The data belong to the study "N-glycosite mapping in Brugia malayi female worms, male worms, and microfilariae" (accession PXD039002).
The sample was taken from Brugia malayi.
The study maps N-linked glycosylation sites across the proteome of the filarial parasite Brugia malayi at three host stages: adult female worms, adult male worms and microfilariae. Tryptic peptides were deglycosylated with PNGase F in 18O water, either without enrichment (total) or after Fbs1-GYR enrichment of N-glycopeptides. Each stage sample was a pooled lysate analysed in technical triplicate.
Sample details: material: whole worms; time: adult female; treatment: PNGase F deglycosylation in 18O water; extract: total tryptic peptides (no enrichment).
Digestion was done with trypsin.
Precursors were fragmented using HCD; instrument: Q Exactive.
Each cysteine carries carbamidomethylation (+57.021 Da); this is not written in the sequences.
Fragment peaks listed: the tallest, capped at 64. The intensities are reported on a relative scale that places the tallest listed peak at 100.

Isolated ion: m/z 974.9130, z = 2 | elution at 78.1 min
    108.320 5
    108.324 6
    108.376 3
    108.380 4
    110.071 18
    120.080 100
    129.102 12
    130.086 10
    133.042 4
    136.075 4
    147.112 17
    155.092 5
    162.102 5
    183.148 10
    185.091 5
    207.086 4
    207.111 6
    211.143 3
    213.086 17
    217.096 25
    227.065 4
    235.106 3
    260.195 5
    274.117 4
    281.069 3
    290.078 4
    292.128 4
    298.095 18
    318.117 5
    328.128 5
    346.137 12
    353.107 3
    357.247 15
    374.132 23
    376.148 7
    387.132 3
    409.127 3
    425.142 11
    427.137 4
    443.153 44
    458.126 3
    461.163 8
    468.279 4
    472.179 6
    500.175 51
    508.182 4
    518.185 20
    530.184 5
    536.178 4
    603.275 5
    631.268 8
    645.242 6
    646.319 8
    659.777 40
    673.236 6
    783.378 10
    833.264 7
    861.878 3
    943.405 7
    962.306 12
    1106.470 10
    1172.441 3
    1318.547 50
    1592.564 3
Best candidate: [-17.0265]-QDFSGLPDYCHCEPIK
Match probability: 99%
PTMs: cyclisation to pyroglutamate on the N-terminus
Chemical formula: C85H121N21O28S2
Matched intensity: 87%
Bonds covered: 12 of 15
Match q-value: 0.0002
From protein: Bm1714 (Bm1714, A0A0K0J2R7)
Residues: 85-100
Protein's organism: Brugia malayi
Measured neutral mass: 1947.811 Da
Residues whose order the peaks leave open: Q1-D2, P7-D8, C12-E13
What each peak is:
m/z 110.071: imm(H)
m/z 120.080: imm(F)
m/z 129.102: y1-H2O
m/z 130.086: y1-NH3
m/z 133.042: imm(C(cam))
m/z 136.075: imm(Y)
m/z 147.112: y1
m/z 183.148: LP-CO internal
m/z 185.091: PD-CO internal
m/z 207.111: FS-CO internal
m/z 211.143: LP internal
m/z 213.086: PD internal
m/z 217.096: FS-H2O internal
m/z 227.065: b2
m/z 235.106: FS internal
m/z 260.195: y2
m/z 274.117: FSG-H2O internal
m/z 290.078: CE internal
m/z 292.128: FSG internal
m/z 298.095: CH internal
m/z 346.137: a3
m/z 357.247: y3
m/z 374.132: b3
m/z 376.148: PDY internal
m/z 387.132: CEP internal
m/z 409.127: HCE-H2O internal
m/z 427.137: HCE internal
m/z 443.153: b4-H2O
m/z 458.126: CHC internal
m/z 461.163: b4
m/z 468.279: y4-H2O
m/z 500.175: b5-H2O
m/z 518.185: b5
m/z 536.178: PDYC internal
m/z 603.275: a6
m/z 631.268: b6
m/z 646.319: y5
m/z 659.777: y10²⁺
m/z 673.236: PDYCH internal
m/z 783.378: y6
m/z 833.264: PDYCHC internal
m/z 861.878: y14²⁺
m/z 943.405: y7
m/z 1106.470: y8
m/z 1318.547: y10
m/z 1592.564: b13